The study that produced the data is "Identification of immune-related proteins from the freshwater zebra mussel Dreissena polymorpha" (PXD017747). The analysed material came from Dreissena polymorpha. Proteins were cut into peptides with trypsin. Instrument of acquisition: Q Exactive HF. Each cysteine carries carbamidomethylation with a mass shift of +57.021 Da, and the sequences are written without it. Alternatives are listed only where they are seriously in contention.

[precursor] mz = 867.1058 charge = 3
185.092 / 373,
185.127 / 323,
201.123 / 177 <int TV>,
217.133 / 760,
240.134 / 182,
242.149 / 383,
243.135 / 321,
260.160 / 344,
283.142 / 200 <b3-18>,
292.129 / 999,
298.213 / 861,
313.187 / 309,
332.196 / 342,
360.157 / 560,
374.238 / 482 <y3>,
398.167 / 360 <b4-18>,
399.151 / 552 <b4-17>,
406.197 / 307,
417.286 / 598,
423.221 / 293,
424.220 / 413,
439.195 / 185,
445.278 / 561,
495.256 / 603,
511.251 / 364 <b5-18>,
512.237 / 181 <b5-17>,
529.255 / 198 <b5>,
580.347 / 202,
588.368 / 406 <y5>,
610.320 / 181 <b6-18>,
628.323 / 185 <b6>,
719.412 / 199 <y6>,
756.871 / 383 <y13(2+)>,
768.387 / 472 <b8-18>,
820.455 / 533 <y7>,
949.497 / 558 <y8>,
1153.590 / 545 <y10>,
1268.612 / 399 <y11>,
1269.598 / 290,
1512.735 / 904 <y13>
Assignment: QTADIVGTVTTPFDGFETMTLNLK
Reliability: 90%
Next best: none found
Modifications: none
Elemental formula: C115H183N27O39S
Share of listed intensity explained: 44%
Backbone bonds with an ion: 10 of 23
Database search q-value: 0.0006
Protein match: Uncharacterized protein (DPMN_105037, A0A9D4HGB3)
Location: 323-346
Order taken from the database: Q1-I5, G7-T11, P12-F13, G15-F16, T20-L21, N22-K24